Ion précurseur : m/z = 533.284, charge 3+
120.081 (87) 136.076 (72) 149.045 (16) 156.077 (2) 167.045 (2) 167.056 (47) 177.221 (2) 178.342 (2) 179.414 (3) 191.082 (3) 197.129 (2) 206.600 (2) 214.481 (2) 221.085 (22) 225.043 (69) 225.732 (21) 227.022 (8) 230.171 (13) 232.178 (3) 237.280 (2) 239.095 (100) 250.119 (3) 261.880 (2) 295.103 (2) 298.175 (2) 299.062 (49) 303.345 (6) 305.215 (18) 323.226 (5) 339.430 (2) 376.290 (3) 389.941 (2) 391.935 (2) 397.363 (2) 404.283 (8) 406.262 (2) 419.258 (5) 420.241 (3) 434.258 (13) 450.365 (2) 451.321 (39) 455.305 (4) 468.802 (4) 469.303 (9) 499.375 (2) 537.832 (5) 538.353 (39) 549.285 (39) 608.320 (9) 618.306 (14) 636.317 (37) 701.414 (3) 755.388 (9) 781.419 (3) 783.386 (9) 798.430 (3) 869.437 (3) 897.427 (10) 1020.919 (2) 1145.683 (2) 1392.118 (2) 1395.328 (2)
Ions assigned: 120.081: F immonium | 136.076: Y immonium | 305.215: cleaved tag | 406.262: a1 | 434.258: b1 | 451.321: y1 | 538.353: y2 | 549.285: b2 | 608.320: a3 | 618.306: b3-H2O | 636.317: b3 | 701.414: y3 | 755.388: a4 | 783.386: b4 | 798.430: y4-NH3 | 869.437: a5 | 897.427: b5
Peptide call: [+304.2071]-EDSFNYSK[+304.2071]
How sure: 99%
Also possible: n/a
Mods: a TMTpro tag on the N-terminus and a TMTpro tag on K8; Chemical formula: C59[13C]14H110N12[15N]4O23; Calculated monoisotopic mass: 1596.8281 Da; Explained intensity: 47%; Backbone bonds with an ion: 7 of 7

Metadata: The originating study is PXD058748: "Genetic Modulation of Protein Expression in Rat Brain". This sample is of Rattus norvegicus origin. Conditions of this sample: material: whole brain. Peptides were generated by digestion with trypsin. Precursors were fragmented using HCD; instrument: Orbitrap Fusion.